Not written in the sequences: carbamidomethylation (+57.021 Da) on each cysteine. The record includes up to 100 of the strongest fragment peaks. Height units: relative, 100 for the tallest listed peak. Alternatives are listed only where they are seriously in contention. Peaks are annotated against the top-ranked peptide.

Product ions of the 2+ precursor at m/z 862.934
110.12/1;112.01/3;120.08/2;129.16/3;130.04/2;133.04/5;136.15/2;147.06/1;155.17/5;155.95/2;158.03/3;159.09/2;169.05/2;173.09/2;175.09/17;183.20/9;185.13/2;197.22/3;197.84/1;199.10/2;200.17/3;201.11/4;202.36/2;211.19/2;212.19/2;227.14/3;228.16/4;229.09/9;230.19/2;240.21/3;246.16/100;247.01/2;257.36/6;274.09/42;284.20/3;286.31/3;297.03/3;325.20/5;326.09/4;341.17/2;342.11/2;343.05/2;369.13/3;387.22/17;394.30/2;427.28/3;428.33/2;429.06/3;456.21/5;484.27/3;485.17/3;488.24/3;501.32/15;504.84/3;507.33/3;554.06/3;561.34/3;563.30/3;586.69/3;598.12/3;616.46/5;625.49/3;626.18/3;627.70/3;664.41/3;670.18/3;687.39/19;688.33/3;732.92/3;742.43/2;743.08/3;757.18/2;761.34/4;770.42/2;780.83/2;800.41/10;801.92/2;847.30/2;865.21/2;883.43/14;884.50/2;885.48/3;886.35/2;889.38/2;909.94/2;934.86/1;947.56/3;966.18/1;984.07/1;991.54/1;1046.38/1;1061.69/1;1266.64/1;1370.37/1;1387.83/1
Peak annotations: y(1) (175.09), y(5) (687.39), y(6) (800.41), y(7) (947.56), y(1)-NH3 (158.03), b(3)-H2O (369.13), b(6)-NH3 (761.34), a(1) (133.04), a(2) (246.16), b(2) or y(2) (274.09), b(3) or y(3) (387.22), y(4) or b(4) (501.32), Y immonium (136.15), y(5) iso1 (688.33)
Assignment: CLLNNYM[Oxidation]IWNLVR
Confidence: 98%
Modified residues: oxidation on M7
Monoisotopic mass: 1723.8538 Da
Intensity explained: 51%
Order not fixed by the main ion series: C1-Y6, W9-V12

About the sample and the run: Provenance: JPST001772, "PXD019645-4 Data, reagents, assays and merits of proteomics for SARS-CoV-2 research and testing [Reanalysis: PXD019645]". The digestion used trypsin. What were the spectra measured on? Orbitrap Fusion Lumos. Fragment masses are of low resolution, good to about 0.5 m/z.